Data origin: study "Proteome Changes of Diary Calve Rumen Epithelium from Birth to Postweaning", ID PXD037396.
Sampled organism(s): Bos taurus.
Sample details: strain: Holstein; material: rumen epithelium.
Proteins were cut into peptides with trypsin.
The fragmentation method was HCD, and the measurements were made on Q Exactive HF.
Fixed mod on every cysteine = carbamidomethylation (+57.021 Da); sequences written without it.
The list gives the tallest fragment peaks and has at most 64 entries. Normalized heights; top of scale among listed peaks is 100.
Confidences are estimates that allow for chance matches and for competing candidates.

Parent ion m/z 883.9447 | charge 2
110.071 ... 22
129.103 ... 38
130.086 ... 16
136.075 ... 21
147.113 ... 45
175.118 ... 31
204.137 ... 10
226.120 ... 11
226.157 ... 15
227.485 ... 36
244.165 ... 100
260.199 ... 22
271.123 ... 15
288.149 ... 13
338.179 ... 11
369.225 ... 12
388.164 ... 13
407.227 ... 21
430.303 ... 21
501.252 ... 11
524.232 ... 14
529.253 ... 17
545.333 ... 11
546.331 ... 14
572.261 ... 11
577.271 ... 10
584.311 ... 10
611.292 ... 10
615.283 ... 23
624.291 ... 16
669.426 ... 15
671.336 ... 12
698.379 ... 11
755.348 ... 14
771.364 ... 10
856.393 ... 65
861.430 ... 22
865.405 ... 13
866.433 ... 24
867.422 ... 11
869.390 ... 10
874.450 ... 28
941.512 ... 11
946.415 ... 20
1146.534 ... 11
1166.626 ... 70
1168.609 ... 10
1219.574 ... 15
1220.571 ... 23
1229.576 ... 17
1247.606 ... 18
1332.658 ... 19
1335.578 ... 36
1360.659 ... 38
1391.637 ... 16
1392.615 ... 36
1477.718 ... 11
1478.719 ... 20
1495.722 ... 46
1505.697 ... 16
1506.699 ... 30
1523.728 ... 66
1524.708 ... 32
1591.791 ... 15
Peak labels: y1-H2O 129.103, y1-NH3 130.086, immonium Y 136.075, y1 147.113, y2-H2O 226.157, y2 244.165, b2-NH3 271.123, b2 288.149, y3 407.227, b9²⁺ 524.232, b5 611.292, b11-H2O²⁺ 615.283, b11²⁺ 624.291, b8 946.415, b10 1146.534, b11-H2O 1229.576, a12 1332.658, b12 1360.659, a13 1495.722, b13-H2O 1505.697, b13-NH3 1506.699, b13 1523.728
Call: MRPPEGYDTVTLYPK
Confidence in the match: firm, 99%
Formula: C80H123N19O24S
Theoretical neutral mass: 1765.8709 Da
Error: +2.2 ppm
Explained intensity: 43%
Cleavages seen: 9 of 14
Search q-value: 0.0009
Taxon: Bos taurus
Observed mass: 1765.875 Da